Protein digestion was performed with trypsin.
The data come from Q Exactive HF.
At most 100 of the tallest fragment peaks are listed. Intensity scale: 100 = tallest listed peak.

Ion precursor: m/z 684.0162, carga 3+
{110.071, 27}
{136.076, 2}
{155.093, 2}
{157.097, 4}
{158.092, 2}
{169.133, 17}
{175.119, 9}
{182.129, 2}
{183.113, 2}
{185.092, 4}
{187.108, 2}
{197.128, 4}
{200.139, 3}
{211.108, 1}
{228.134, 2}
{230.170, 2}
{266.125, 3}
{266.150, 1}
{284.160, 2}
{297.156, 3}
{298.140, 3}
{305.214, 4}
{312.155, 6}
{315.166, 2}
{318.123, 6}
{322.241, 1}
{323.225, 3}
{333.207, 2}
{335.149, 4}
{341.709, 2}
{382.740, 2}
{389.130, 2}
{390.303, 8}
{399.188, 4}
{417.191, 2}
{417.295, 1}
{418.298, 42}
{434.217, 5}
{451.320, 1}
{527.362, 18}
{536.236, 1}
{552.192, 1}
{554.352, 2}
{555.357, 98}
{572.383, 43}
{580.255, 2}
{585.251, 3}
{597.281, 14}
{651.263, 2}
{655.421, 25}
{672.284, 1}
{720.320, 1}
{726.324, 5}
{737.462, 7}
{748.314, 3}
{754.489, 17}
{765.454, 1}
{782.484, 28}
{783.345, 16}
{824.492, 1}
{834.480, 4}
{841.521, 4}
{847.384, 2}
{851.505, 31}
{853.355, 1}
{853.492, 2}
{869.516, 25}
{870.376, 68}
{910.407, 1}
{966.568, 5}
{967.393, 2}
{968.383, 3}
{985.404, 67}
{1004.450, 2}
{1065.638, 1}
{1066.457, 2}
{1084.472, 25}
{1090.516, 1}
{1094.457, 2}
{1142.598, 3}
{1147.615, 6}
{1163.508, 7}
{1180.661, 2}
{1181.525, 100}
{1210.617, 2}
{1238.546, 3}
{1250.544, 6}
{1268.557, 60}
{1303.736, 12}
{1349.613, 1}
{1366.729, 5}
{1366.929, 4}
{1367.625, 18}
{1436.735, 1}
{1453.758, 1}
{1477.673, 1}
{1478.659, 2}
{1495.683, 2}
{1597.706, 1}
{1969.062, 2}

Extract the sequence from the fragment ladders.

The precursor at m/z 684.0162, charge 3+, has a neutral mass of 2049.027 Da.

y series, C-terminal residue first, counted from water plus a proton (19.018):
y1 175.119: +156.101 = R
y2 335.149: +160.030 = C(+57.02)
y3 434.217: +99.068 = V
y4 597.281: +163.064 = Y
y5 726.324: +129.043 = E
y6 783.345: +57.021 = G
y7 870.376: +87.031 = S
y8 985.404: +115.028 = D
y9 1084.472: +99.068 = V
y10 1181.525: +97.053 = P
y11 1268.557: +87.032 = S
y12 1367.625: +99.068 = V
y13 1495.683: +128.058 = Q
From: last y ion; to: whole peptide (MH+); difference: 554.35 = a gap that may be H + L/I, after taking off the terminal +304.21 (this step gives no order)

The b series is read from the N-terminus and starts from a proton (1.007):
b1 418.298: +417.291 = L/I with the terminal +304.21
b2 555.357: +137.059 = H
b4 782.484: +227.127 = a gap that may be A + R, or L/I + N, or Q + V (this step gives no order)
b5 869.516: +87.032 = S
b6 966.568: +97.052 = P
b7 1065.638: +99.070 = V
b8 1180.661: +115.023 = D
b ion 1453.758: +273.097 = a gap that may be C(+57.02) + L/I, or S + W (this step gives no order)

With a calculated mass of 2049.027 Da, [TMTpro]-LHQVSPVDSGEYVC[Carbamidomethyl]R is the matched peptide. The steps do not tell L from I, so the letters chosen there are not shown by the ladders.

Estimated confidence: high, 99%
Peak annotations: immonium H 110.071, immonium Y 136.076, int. SP-CO 157.097, y1-NH3 158.092, int. PV-CO 169.133, y1 175.119, int. SP 185.092, int. VS 187.108, int. PV 197.128, int. QV-CO 200.139, int. QV 228.134, int. HQ 266.125, int. VSP-H2O 266.150, int. VSP 284.160, int. QVS-H2O 297.156, whole tag 305.214, int. PVD 312.155, int. QVS 315.166, y2-NH3 318.123, b3-H2O++ 333.207, y2 335.149, b4-H2O++ 382.740, int. DSGE 389.130, a1 390.303, int. SPVD 399.188, y3-NH3 417.191, b1 418.298, y3 434.217, a2 527.362, b2 555.357, y4-NH3 580.255, int. PVDSGE 585.251, y4 597.281, a3 655.421, y5 726.324, a4 754.489, b4-NH3 765.454, b4 782.484, y6 783.345, a5 841.521, b5-H2O 851.505, y7-NH3 853.355, b5 869.516, y7 870.376, b6 966.568, y8-H2O 967.393, y8-NH3 968.383, y8 985.404, b7 1065.638, y9-H2O 1066.457, y9 1084.472, y10-H2O 1163.508, b8 1180.661, y10 1181.525, y11-H2O 1250.544, y11 1268.557, y12-H2O 1349.613, y12 1367.625, b11-NH3 1436.735, b11 1453.758, y13-H2O 1477.673, y13-NH3 1478.659, y13 1495.683